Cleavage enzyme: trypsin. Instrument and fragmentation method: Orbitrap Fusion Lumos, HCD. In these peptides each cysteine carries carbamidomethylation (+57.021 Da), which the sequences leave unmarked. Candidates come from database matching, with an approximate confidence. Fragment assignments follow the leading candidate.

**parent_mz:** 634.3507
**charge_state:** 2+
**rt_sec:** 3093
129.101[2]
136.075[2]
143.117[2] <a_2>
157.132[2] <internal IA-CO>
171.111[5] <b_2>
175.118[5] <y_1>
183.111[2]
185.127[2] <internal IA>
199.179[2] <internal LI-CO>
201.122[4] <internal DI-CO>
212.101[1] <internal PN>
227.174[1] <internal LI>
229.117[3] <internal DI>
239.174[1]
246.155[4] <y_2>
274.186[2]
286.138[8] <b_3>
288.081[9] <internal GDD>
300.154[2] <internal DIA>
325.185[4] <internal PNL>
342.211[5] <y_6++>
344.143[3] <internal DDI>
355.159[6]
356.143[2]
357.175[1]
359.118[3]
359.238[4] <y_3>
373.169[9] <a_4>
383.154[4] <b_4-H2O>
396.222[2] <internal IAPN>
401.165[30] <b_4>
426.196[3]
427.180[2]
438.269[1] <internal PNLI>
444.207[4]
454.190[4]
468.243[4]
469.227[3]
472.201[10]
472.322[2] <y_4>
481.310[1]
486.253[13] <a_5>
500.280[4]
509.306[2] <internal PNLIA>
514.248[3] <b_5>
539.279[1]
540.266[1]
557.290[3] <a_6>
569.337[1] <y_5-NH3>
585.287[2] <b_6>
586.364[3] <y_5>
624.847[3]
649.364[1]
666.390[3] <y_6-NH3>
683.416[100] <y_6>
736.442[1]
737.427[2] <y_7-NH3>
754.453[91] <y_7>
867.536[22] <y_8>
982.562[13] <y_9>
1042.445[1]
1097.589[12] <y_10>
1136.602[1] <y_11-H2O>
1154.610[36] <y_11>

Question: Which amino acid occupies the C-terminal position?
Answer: Arginine, R.

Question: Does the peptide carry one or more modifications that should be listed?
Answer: No modifications to list.

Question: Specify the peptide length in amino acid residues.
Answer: 12 residues in total.

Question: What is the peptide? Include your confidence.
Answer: IGDDIAPNLIAR
Match probability: 0.99
Competing matches: n/a

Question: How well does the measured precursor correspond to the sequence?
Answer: m/z (calc) = 634.3539; error = -5.0 ppm.

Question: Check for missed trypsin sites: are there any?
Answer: There are none.

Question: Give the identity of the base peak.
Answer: What appears at m/z 683.416 is y_6, namely the last 6 residues (PNLIAR), charge 1+.

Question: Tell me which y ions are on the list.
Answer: y1, y2, y3, y4, y5, y6, y7, y8, y9, y10 and y11.